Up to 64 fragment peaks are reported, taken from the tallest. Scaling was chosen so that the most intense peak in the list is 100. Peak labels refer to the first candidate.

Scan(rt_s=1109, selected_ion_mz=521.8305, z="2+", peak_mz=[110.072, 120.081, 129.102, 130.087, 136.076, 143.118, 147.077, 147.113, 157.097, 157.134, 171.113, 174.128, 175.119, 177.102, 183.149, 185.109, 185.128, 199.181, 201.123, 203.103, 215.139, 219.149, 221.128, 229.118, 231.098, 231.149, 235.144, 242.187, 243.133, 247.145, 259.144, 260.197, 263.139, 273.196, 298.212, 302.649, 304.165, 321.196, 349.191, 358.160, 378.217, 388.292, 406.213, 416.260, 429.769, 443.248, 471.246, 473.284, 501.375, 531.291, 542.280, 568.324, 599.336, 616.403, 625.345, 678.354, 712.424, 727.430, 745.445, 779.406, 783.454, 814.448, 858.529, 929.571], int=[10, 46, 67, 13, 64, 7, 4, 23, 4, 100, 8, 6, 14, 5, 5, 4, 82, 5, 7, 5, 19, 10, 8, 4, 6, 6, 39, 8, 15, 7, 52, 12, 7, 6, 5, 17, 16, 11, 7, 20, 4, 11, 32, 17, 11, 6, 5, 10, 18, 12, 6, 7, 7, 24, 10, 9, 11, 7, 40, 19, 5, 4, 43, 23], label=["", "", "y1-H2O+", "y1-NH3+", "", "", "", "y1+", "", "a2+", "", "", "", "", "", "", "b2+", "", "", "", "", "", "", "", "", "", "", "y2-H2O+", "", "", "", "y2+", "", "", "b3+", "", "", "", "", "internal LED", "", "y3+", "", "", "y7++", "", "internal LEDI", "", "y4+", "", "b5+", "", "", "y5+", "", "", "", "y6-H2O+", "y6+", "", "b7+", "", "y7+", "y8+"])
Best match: LALEDIKLK
Conf.: very strong
Modifications: none
Backbone bonds with an ion: 8 of 8
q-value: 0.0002
Protein match: Ribosomal protein L3 (BRADI_4g24610v3, I1IN75)
Residues: 353-361
Order taken from the database: none
Probably mixed in: YVTFDGLAR, charge 2, m/z 521.27; its peaks: y1+ 175.119, b2+ 263.139, y4+ 416.260, y5+ 531.291, y6+ 678.354, y7+ 779.406

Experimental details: The sample analysed here came from Brachypodium distachyon. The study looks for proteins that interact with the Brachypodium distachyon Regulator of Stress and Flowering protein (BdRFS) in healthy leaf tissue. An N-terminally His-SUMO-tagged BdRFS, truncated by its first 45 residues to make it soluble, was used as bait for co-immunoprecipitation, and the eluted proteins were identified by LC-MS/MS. Experimental condition: material: leaf; health: healthy; extract: co-immunoprecipitation eluate, in-gel trypsin digest. Cleaved with trypsin. Mass spectrometer Q Exactive HF, fragmentation HCD.